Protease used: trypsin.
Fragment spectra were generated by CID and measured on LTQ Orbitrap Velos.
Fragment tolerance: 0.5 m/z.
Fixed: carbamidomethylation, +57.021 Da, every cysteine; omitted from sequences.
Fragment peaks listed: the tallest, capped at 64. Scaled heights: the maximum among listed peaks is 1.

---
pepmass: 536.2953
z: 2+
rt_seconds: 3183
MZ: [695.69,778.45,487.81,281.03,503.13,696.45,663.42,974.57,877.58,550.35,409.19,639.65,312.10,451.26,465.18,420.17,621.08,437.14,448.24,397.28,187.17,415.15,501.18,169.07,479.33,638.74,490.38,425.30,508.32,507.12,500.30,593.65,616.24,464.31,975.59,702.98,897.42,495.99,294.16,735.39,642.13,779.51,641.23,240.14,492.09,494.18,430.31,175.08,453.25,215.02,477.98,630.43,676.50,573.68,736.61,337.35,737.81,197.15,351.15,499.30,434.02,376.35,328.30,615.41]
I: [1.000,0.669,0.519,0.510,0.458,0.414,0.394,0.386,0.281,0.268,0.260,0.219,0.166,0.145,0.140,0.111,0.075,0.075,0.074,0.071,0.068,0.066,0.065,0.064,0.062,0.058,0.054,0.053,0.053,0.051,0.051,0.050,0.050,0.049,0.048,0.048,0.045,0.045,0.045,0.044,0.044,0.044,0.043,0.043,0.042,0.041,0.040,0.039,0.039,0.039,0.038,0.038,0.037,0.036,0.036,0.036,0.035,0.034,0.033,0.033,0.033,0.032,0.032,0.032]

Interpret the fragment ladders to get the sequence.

With a charge of 2+, the precursor at m/z 536.2953 amounts to 1070.576 Da as a neutral molecule.

y ladder as read from the C-terminus, with water plus a proton (19.018) as the base:
y1 175.08: +156.06 = R
y3 451.26: +276.18 = a gap consistent with E + F, or E + M(+15.99), or L/I + Y
y4 550.35: +99.09 = V
y5 663.42: +113.07 = L/I
y6 778.45: +115.03 = D
y7 877.58: +99.13 = V
y8 974.57: +96.99 = P
Remainder from the last y ion to MH+: 97.01 = P

Starting from a proton (1.007), the b series reads from the N-terminus:
b? 294.16: +293.15 = a gap consistent with H + R
b? 409.19: +115.03 = D
b? 897.42: +488.23 = residues not identified by this step
What is left from the last b ion to MH+ less water: 156.15 = R

Combined: PPVDLV[gap 276.18]R. These steps give only the mass of each gap. Mass does not tell L from I, so L stands for either.

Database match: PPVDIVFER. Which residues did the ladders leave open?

FE weighs 276.111, for the gap of 276.18.
Its calculated mass is 1070.576 Da, and the precursor gives 1070.576.

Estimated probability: 99%
Identified fragments: [(175.08, "y1"), (451.26, "y3"), (550.35, "y4"), (663.42, "y5"), (778.45, "y6"), (877.58, "y7"), (974.57, "y8"), (487.81, "y8++"), (294.16, "b3"), (409.19, "b4"), (897.42, "b8"), (779.51, "y6 13C"), (975.59, "y8 13C")]